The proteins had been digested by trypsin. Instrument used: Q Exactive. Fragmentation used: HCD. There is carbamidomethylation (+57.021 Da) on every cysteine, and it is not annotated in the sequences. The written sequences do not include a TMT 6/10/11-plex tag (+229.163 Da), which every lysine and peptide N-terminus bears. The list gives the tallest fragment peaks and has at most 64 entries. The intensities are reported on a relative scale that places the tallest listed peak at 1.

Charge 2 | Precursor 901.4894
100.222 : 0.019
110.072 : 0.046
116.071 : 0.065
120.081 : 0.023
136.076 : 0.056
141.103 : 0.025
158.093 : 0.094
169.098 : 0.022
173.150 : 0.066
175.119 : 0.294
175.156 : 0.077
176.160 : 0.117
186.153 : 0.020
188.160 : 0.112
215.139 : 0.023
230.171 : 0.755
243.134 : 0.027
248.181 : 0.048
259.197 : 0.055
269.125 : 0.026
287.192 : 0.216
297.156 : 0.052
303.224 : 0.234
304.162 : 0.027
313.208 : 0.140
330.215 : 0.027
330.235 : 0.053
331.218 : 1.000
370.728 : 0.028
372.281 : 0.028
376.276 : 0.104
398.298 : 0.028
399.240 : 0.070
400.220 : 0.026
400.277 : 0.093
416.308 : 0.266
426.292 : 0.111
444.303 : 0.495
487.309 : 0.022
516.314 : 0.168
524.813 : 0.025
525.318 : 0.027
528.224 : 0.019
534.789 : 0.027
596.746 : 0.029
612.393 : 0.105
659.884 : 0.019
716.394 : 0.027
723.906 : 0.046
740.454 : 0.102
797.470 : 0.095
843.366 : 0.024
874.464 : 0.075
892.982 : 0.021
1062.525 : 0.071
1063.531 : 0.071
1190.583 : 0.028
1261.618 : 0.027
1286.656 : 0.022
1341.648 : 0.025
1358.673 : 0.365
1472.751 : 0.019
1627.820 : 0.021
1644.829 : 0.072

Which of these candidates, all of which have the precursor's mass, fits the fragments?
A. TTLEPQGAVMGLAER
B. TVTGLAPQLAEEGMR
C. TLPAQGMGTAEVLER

Answer: C

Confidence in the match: almost certain
Peaks accounted for: 175.119 y1 +R, 304.162 y2 +E, 516.314 y4 +VL, 716.394 y6 +AE, 874.464 y8 +GT, 1062.525 y10 +GM, 1190.583 y11 +Q, 1261.618 y12 +A, 1358.673 y13 +P, 331.218 b1 +T, 444.303 b2 +L, 612.393 b4 +PA, 740.454 b5 +Q, 797.470 b6 +G, 1286.656 b11, 158.093 y1-17, 399.240 y3-18, 400.220 y3-17, 1341.648 y13-17, 426.292 b2-18, 303.224 a1, 416.308 a2, 892.982 prec-17^2+, 141.103 internal-PA-28, 169.098 internal-PA, 215.139 internal-LE-28, 243.134 internal-LE, 297.156 internal-PAQ, 230.171 tag ion, 1063.531 y10 isotope